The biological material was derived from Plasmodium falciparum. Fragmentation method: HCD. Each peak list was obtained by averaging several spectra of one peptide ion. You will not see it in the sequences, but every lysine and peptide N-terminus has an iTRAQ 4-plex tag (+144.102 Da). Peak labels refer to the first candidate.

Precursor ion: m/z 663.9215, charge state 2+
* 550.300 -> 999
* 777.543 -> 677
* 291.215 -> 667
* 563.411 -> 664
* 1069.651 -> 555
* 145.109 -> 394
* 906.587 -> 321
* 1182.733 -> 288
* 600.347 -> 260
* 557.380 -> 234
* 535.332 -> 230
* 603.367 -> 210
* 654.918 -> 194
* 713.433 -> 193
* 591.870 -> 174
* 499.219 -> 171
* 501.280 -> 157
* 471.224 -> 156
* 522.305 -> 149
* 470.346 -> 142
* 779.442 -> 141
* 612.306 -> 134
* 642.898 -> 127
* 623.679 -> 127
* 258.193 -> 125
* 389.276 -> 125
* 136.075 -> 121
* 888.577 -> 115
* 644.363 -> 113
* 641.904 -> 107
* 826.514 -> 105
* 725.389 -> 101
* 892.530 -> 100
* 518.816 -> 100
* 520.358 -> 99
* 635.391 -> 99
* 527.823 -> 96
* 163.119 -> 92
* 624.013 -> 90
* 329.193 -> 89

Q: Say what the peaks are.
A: 291.215 -> y1, 563.411 -> y2, 777.543 -> y4, 389.276 -> y4^2, 906.587 -> y5, 1069.651 -> y6, 535.332 -> y6^2, 258.193 -> b1, 550.300 -> b3, 518.816 -> b6^2, 888.577 -> y5-H2O, 522.305 -> a3, 654.918 -> p-H2O^2, 136.075 -> immonium Y, 145.109 -> tag ion

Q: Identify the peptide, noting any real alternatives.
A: IYEITKK
Confidence: confident